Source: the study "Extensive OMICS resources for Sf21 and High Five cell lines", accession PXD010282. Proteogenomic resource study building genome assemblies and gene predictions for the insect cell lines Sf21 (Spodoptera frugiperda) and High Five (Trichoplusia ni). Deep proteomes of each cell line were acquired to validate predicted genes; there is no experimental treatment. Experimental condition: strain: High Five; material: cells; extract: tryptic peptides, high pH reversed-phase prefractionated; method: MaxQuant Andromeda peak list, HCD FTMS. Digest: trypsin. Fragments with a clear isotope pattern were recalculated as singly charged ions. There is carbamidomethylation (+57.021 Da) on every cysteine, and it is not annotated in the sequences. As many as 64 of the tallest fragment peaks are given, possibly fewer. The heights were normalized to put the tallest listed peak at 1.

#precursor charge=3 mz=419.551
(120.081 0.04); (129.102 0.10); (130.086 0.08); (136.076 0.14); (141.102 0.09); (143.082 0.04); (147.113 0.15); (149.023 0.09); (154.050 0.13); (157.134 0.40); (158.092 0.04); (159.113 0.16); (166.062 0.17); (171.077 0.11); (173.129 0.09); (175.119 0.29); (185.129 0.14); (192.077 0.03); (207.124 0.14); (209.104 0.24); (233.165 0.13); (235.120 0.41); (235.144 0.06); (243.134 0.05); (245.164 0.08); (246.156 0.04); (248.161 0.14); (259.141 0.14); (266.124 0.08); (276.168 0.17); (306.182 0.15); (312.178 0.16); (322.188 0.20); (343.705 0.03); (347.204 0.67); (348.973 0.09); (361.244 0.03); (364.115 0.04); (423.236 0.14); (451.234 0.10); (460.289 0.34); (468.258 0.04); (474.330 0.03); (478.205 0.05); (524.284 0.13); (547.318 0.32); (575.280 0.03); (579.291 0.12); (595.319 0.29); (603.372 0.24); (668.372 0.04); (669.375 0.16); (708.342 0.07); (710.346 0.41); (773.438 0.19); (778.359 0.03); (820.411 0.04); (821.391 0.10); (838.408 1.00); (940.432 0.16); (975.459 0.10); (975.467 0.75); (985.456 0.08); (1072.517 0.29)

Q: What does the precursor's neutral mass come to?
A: Mass (neutral) 1255.631 Da, computed as (m/z − 1.00728) × 3.

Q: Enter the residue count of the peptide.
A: 11 residues long.

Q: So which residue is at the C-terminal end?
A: That is arginine (R).

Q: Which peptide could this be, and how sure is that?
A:
1. LAPHQDATFTR - 99%

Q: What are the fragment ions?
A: [(120.081, "Imm-F"), (157.134, "a2"), (158.092, "y1-17"), (175.119, "y1"), (185.129, "b2"), (207.124, "internal PH-28"), (235.120, "internal PH"), (259.141, "y2-17"), (266.124, "internal HQ"), (276.168, "y2"), (423.236, "y3"), (478.205, "internal PHQD"), (524.284, "y4"), (595.319, "y5"), (710.346, "y6"), (838.408, "y7"), (975.467, "y8"), (1072.517, "y9")]

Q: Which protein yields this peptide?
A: Lysine-specific demethylase 6A isoform X1 (LOC118279250, A0A9R0DX30, Spodoptera frugiperda), residues 177 to 187 (not unique: other genes encoding it, 1).

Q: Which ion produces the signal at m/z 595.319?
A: The ion y5 gives the peak at m/z 595.319; it corresponds to the last 5 residues (ATFTR), charge 1+.